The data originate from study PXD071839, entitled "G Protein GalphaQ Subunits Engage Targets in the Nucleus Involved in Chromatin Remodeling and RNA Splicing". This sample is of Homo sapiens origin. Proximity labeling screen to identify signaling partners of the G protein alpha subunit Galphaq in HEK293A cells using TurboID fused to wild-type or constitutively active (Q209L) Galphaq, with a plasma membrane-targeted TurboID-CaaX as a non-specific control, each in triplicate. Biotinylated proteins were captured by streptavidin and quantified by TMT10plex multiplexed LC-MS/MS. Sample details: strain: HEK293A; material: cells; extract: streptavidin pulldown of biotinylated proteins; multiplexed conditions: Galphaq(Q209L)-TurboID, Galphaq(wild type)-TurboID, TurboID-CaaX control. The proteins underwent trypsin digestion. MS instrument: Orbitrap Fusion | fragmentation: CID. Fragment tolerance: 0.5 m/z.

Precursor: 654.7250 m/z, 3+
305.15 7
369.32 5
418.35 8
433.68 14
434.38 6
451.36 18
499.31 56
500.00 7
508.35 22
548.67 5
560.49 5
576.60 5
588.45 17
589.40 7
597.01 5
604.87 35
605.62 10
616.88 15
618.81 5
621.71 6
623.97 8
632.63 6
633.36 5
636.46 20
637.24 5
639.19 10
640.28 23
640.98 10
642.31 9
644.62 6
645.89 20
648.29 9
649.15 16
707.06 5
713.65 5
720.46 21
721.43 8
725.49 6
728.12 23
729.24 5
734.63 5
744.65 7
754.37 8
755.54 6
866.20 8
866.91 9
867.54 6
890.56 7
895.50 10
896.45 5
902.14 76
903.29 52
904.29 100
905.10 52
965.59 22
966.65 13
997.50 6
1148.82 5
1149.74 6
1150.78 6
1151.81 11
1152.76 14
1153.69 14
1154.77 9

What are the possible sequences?
[+304.2071]-K[+304.2071]EMPNVFGK[+304.2071] - near certain

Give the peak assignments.
b2++ at 433.68, y1 at 451.36, b3++ at 499.31, y2 at 508.35, b5++ at 604.87, b7++ at 728.12, y4 at 754.37, y6 at 965.59, y6 isotope at 966.65, b3 at 997.50